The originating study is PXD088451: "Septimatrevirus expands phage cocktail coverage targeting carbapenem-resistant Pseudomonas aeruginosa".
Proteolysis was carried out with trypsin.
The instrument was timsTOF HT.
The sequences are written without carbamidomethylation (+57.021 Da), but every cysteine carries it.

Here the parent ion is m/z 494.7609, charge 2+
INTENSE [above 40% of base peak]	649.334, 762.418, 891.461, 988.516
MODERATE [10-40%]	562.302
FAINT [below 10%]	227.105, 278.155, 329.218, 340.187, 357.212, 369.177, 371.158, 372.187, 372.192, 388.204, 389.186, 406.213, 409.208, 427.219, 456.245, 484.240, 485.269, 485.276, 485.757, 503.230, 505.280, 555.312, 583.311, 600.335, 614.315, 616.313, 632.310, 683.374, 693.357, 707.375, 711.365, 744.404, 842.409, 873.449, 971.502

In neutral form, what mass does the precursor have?
Neutral mass = 2 × (m/z − 1.00728) = 987.507 Da.

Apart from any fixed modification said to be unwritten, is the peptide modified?
No, nothing to report.

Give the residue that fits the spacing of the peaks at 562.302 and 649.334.
gap=87.032; residue=serine (S); residue mass=87.032

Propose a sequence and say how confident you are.
PELSGVQMK - high

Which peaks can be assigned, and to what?
988.516 (parent), 762.418 (y7), 649.334 (y6), 891.461 (y8), 562.302 (y5), 406.213 (y3), 340.187 (b3), 583.311 (b6), 873.449 (y8-H2O), 227.105 (b2), 389.186 (y3-NH3), 485.757 (parent-H2O++), 711.365 (b7), 555.312 (a6), 505.280 (y4), 427.219 (b4), 484.240 (b5), 372.187 (int SGVQ), 388.204 (y3-H2O), 278.155 (y2), 409.208 (b4-H2O), 842.409 (b8), 693.357 (b7-H2O), 632.310 (y6-NH3), 456.245 (a5), 683.374 (a7), 744.404 (y7-H2O), 357.212 (int LSGV)

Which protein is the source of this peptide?
Capsid and scaffold protein (A0A6M4B771, Pseudomonas phage), residues 300 to 308.

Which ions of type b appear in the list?
b2, b3, b4, b5, b6, b7 and b8.